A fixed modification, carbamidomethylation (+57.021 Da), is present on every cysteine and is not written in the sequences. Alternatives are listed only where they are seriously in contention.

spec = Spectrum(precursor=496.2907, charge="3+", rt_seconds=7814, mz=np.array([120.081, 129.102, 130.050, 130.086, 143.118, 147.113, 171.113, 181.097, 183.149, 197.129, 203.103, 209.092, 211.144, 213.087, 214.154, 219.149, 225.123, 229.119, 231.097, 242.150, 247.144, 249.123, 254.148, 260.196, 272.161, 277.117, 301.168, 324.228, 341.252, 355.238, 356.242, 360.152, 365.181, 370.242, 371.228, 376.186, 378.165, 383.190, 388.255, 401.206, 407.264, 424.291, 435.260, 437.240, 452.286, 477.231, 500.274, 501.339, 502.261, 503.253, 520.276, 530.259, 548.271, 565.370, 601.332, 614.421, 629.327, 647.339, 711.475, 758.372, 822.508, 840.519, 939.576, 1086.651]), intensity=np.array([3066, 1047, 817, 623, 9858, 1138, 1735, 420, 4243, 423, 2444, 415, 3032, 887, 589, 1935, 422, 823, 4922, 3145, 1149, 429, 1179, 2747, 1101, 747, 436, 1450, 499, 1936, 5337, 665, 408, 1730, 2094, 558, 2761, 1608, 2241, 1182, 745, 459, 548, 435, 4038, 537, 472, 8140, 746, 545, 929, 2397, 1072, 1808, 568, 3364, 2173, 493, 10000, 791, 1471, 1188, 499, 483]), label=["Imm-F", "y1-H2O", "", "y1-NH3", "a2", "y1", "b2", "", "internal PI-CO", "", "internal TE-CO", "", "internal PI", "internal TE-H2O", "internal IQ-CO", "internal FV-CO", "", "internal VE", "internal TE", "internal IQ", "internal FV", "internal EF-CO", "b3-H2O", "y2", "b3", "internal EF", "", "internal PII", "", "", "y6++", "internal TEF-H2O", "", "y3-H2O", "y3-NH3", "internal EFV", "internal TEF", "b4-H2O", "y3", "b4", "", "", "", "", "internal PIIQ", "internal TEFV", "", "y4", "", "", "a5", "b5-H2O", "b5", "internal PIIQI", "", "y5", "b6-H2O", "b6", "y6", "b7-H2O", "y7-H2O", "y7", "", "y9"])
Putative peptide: GLTEFVEPIIQIK
Estimated confidence: 0.99
Chemical formula: C70H115N15O20; Explained intensity: 91%; Cleavages seen: 11 of 12; From protein: Multimerin-1 (MMRN1, Q13201); Position in protein: 962-974; Organism: Homo sapiens

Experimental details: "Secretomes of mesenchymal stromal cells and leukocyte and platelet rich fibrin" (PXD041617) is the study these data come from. Sample organism: Homo sapiens. Experimental condition: material: L-PRF conditioned medium; extract: conditioned medium, 3 kDa ultrafiltration. Digested with trypsin. The mass spectrometer used was LTQ Orbitrap Elite, with HCD as the fragmentation method.